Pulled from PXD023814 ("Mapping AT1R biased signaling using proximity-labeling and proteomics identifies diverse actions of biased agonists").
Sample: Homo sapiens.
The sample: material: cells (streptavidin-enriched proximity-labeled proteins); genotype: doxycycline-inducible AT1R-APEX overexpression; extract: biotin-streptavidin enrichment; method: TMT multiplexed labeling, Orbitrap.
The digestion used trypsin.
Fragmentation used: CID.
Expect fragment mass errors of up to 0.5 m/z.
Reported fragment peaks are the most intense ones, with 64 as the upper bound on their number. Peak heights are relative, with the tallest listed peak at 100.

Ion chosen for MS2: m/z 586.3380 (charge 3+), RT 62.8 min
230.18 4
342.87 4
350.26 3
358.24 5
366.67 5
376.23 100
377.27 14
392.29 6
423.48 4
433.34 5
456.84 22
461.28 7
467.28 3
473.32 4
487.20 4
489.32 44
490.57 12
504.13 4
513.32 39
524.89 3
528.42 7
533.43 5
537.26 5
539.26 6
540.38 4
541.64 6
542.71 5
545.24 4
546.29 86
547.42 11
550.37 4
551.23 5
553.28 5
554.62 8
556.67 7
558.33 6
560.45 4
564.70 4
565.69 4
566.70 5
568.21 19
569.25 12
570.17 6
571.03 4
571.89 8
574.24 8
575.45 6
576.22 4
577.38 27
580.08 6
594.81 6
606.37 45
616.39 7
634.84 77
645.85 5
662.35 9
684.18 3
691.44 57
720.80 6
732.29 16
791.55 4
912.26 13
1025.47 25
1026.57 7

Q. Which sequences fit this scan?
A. (tmt)-DPNQVELWGLK(tmt) (high, 99%)

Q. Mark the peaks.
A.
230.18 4 unknown
342.87 4 unknown
350.26 3 unknown
358.24 5 y(1)-18
366.67 5 y(4)^2
376.23 100 y(1)
377.27 14 y(1) iso1
392.29 6 b(5)^2
423.48 4 unknown
433.34 5 unknown
456.84 22 b(6)^2
461.28 7 unknown
467.28 3 unknown
473.32 4 unknown
487.20 4 unknown
489.32 44 y(2)
490.57 12 unknown
504.13 4 unknown
513.32 39 b(7)^2
524.89 3 unknown
528.42 7 unknown
533.43 5 unknown
537.26 5 y(7)^2
539.26 6 unknown
540.38 4 unknown
541.64 6 unknown
542.71 5 unknown
545.24 4 unknown
546.29 86 y(3)
547.42 11 y(3) iso1
550.37 4 unknown
551.23 5 unknown
553.28 5 unknown
554.62 8 unknown
556.67 7 unknown
558.33 6 unknown
560.45 4 unknown
564.70 4 unknown
565.69 4 unknown
566.70 5 unknown
568.21 19 unknown
569.25 12 unknown
570.17 6 unknown
571.03 4 unknown
571.89 8 unknown
574.24 8 unknown
575.45 6 unknown
576.22 4 unknown
577.38 27 unknown
580.08 6 unknown
594.81 6 unknown
606.37 45 b(8)^2
616.39 7 unknown
634.84 77 b(9)^2
645.85 5 unknown
662.35 9 unknown
684.18 3 unknown
691.44 57 b(10)^2
720.80 6 unknown
732.29 16 y(4)
791.55 4 unknown
912.26 13 b(6)
1025.47 25 b(7)
1026.57 7 b(7) iso1